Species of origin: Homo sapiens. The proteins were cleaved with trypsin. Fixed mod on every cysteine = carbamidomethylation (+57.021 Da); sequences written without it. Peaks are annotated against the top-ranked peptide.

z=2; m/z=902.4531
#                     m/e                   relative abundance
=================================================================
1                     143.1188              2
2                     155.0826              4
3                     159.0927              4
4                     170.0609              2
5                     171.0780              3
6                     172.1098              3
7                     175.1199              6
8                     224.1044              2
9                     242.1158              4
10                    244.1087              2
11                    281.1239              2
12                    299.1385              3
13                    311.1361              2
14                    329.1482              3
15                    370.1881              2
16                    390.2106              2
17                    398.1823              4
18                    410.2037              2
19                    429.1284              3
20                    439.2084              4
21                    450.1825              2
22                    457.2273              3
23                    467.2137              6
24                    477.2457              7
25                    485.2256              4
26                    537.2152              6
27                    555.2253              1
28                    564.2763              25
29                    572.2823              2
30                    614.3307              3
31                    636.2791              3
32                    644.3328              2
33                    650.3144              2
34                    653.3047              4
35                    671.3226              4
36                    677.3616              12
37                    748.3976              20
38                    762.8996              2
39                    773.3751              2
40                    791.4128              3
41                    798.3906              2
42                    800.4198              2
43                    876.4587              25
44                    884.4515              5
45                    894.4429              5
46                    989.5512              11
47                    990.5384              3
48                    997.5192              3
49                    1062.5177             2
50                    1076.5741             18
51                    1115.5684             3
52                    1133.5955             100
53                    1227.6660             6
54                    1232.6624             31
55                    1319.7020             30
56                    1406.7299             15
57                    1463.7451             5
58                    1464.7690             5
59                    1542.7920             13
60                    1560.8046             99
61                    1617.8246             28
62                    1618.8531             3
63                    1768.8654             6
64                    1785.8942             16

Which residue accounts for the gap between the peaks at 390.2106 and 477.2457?
The gap comes to 87.0351. The residue that fits is serine (S), residue mass 87.0320.

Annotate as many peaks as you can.
175.12 (y1 +R), 390.21 (y3 +SQ), 477.25 (y4 +S), 564.28 (y5 +S), 677.36 (y6 +L), 748.40 (y7 +A), 876.46 (y8 +Q), 989.55 (y9 +L), 1076.57 (y10 +S), 1133.60 (y11 +G), 1232.66 (y12 +V), 1319.70 (y13 +S), 1406.73 (y14 +S), 1463.75 (y15 +G), 1560.80 (y16 +P), 1617.82 (y17 +G), 244.11 (b2 +WG), 398.18 (b4 +PG), 671.32 (b7 +SSV), 1542.79 (y16-H2O), 800.42 (y17-H2O++), 653.30 (b7-H2O), 370.19 (a4), 155.08 (internal GP), 224.10 (internal PGS-H2O), 242.12 (internal PGS), 299.14 (internal GPGS), 329.15 (internal PGSS), 159.09 (imm(W))

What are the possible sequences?
WGPGSSVGSLQALSSSQR (very strong)

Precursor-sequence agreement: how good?
The error is +0.3 ppm, given a calculated m/z of 902.4528.

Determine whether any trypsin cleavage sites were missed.
No.

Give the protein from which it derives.
Nestin (NES, P48681), residues 1437 to 1454.

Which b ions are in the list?
b2, b4 and b7.